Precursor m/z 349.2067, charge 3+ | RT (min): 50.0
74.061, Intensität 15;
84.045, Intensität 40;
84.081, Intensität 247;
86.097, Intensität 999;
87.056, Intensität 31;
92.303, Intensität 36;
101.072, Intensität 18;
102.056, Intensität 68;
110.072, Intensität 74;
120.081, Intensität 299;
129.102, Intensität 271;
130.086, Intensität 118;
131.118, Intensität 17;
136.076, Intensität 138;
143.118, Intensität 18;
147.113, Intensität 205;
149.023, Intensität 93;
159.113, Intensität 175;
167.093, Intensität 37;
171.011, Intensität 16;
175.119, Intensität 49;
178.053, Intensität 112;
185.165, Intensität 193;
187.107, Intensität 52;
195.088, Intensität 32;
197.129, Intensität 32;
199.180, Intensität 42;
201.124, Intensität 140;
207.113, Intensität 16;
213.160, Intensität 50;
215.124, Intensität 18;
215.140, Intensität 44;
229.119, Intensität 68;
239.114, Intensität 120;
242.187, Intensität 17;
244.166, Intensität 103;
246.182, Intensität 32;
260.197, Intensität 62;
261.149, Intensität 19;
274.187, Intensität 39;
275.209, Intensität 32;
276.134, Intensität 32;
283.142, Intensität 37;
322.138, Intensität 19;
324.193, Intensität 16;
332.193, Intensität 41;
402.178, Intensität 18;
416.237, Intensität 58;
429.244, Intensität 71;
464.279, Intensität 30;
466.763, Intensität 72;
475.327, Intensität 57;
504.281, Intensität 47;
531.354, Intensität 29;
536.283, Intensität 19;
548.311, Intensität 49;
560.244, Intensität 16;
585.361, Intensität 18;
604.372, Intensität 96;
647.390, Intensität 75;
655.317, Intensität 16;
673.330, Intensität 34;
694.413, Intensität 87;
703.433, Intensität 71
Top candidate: LTHYSALLK - 99%
Calculated monoisotopic mass: 1044.5968 Da; Precursor error: +1.4 ppm; Bond coverage: 7 of 8; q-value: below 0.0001
Ions assigned: {"y1": 147.113, "y1 2+": 74.061, "y2": 260.197, "y5": 531.354, "y6": 694.413, "y7 2+": 416.237, "y8 2+": 466.763, "b2": 215.140, "b6": 673.330, "y1-H2O": 129.102, "y1-NH3": 130.086, "y2-H2O": 242.187, "b2-H2O": 197.129, "b6-H2O": 655.317, "int. YSA": 322.138, "int. THY": 402.178, "K-NH3 immonium": 84.081, "L/I immonium": 86.097, "H immonium": 110.072, "Y immonium": 136.076}

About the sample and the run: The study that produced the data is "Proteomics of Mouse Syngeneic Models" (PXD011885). Species of origin: Mus musculus. Sample conditions: strain: MC38; tumor type: colorectal cancer; extract: membrane-enriched fraction. The protease here was trypsin. Setup: Q Exactive, HCD.